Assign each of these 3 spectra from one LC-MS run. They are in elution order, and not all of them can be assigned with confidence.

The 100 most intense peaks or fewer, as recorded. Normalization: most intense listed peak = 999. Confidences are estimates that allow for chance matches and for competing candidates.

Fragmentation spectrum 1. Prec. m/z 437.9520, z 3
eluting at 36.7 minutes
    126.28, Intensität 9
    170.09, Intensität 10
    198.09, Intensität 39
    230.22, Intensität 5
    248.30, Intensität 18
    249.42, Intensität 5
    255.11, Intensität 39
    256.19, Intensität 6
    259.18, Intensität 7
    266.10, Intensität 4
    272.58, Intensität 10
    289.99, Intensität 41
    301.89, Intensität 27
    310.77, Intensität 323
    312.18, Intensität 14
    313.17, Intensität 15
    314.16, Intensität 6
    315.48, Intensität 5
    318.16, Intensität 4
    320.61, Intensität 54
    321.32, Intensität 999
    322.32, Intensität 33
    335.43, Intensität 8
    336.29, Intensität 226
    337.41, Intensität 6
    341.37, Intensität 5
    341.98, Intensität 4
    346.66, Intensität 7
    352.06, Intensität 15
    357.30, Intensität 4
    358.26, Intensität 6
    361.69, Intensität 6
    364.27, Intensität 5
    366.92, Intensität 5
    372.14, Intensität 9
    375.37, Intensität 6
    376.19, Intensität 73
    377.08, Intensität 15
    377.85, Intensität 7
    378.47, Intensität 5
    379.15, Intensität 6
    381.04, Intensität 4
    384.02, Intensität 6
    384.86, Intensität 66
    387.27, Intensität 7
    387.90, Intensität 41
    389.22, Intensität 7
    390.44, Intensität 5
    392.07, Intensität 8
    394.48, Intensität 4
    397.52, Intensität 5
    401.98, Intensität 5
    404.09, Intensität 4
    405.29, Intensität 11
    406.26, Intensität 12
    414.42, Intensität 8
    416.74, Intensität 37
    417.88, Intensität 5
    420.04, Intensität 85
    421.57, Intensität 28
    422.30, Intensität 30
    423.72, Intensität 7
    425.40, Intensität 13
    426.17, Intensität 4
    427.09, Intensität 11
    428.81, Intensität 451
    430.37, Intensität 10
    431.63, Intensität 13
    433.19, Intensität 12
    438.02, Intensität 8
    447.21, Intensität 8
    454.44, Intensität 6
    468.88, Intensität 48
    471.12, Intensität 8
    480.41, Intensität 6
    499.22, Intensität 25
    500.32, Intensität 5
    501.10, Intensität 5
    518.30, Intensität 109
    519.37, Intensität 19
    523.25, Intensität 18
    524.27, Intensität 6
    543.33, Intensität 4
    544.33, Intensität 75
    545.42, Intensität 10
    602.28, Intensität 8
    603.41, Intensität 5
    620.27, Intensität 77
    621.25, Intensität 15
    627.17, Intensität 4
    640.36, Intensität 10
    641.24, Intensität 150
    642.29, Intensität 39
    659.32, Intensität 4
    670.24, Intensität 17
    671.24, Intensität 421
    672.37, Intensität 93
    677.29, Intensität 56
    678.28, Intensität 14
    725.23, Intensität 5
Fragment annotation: 321.32 [y4++], 336.29 [b4++], 420.04 [y6-H2O++ or y6-NH3++], 428.81 [y6++], 468.88 [b7++], 544.33 [y3], 545.42 [y3 M+1], 641.24 [y4], 642.29 [y4 M+1], 671.24 [b4], 672.37 [b4 M+1]
Matches:
* (+229.16)-LLSQPPAK(+229.16) [0.80]

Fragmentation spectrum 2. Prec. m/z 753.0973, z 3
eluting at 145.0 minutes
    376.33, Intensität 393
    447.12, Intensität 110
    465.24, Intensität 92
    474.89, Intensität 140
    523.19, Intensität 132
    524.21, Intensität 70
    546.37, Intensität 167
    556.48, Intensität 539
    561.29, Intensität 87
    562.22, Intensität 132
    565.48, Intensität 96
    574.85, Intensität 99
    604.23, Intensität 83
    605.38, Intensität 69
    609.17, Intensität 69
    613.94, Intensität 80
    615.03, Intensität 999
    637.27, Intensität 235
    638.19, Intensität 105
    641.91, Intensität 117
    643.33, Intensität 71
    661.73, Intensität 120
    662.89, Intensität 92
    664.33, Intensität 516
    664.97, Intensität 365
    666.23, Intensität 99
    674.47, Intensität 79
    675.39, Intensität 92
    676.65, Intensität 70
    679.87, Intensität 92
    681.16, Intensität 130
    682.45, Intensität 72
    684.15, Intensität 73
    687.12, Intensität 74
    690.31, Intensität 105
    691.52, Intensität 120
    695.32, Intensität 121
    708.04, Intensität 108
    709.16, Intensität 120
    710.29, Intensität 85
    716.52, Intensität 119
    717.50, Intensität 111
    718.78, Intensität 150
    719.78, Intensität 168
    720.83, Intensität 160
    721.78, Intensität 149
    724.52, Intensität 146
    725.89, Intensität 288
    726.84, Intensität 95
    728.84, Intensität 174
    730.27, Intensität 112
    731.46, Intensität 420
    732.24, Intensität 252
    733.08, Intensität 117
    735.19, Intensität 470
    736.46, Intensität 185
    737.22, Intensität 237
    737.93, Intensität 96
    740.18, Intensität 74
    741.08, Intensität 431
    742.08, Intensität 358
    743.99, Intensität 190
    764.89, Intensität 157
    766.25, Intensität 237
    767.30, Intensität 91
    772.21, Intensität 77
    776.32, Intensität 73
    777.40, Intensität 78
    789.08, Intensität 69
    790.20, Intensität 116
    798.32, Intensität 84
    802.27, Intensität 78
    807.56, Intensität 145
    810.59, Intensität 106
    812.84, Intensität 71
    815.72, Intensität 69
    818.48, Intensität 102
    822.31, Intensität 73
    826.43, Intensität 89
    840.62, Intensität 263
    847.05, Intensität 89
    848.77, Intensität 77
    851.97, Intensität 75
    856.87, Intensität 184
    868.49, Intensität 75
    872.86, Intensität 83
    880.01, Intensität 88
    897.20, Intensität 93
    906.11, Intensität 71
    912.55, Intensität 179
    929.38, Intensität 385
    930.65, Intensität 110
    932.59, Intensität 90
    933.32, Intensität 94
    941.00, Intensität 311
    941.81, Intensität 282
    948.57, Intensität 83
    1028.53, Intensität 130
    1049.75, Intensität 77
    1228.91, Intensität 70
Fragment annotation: none
Matches: unidentified

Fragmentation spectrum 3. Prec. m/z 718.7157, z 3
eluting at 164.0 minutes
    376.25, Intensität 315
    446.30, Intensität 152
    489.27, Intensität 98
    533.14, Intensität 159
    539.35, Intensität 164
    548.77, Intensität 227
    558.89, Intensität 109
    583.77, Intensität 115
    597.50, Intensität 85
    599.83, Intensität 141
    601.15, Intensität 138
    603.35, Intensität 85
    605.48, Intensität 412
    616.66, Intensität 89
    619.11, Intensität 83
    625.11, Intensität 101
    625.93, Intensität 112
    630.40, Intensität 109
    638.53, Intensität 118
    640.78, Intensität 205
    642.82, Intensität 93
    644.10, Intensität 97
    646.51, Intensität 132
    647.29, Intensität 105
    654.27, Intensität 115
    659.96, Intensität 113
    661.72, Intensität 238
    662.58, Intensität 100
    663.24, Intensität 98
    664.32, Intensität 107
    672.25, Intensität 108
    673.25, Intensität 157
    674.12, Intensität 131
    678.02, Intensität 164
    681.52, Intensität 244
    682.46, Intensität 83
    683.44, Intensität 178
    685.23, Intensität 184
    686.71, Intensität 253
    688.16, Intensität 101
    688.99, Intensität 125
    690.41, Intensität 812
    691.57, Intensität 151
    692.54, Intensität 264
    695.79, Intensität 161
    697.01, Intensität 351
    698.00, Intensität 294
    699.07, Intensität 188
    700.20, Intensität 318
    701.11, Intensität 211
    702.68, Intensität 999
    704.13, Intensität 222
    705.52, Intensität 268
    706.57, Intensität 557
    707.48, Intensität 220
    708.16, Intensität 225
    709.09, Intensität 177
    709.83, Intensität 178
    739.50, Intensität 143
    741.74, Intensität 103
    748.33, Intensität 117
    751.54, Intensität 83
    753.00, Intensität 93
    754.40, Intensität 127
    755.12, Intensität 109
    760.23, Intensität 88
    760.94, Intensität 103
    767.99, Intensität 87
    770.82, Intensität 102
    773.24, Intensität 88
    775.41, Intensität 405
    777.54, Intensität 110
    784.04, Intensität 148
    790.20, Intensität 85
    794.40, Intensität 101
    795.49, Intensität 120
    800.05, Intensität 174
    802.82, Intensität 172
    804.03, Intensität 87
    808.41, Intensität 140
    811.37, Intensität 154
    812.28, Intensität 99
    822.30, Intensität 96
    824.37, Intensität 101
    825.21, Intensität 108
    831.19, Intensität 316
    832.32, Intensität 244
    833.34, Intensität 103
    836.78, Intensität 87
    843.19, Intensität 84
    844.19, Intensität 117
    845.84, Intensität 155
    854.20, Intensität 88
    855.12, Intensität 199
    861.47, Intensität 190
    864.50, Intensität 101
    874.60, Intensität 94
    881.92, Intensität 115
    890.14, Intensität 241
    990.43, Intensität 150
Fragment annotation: 446.30 [y4], 646.51 [y6], 690.41 [b10++], 704.13 [y13++], 748.33 [b4], 755.12 [b11++], 775.41 [y7], 777.54 [y14++], 855.12 [b13++], 861.47 [b5], 874.60 [y8]
Matches:
* (+229.16)-ELEFLSM(+15.99)ANVELSSLAR [0.90]
Modifications: a TMT 6/10/11-plex tag on the N-terminus and oxidation on M7; Molecular formula: C91[13C]4H157N22[15N]O31S; Intensity explained: 15%; Bonds covered: 7 of 16; Source protein: Acidic leucine-rich nuclear phosphoprotein 32 family member E (ANP32E, Q9BTT0)

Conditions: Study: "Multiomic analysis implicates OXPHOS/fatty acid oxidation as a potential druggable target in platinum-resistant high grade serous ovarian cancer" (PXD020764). The sample material stems from Homo sapiens. Sample details: material: cells; health: high grade serous ovarian cancer; extract: acetyl-lysine peptide enrichment (acetylome); multiplexed conditions: cell line pairs (platinum-sensitive and resistant), carboplatin 8 h, 24 h or vehicle, plus bridge channel. Proteolysis: trypsin. The fragmentation method was CID, and the measurements were made on Orbitrap Fusion. Fragment m/z values are accurate only to about 0.5.